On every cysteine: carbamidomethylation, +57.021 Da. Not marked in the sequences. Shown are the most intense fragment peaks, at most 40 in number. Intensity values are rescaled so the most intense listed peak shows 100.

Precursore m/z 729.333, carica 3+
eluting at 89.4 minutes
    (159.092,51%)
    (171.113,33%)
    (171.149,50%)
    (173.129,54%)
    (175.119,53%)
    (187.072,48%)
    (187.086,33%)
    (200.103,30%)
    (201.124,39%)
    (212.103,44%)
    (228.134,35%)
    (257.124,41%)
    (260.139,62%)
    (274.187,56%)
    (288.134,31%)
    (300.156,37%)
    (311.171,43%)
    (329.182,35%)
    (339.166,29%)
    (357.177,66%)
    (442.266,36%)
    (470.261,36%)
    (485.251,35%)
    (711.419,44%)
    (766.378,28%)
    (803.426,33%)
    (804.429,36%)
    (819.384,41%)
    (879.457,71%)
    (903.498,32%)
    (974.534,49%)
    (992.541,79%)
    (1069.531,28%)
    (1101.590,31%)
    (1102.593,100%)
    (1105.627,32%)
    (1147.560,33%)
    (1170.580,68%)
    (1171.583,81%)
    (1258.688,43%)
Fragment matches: 171.149 -> a2 | 159.092 -> Imm-W
Potential peptides:
* VVSMPNWNAFEQQSEEYK [0.60]
Measured neutral mass: 2184.977 Da

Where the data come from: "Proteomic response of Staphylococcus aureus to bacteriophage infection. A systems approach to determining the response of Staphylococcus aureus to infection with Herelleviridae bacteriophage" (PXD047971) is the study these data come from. Source organism: Staphylococcus aureus. Digest: trypsin. The instrument used was Q Exactive HF.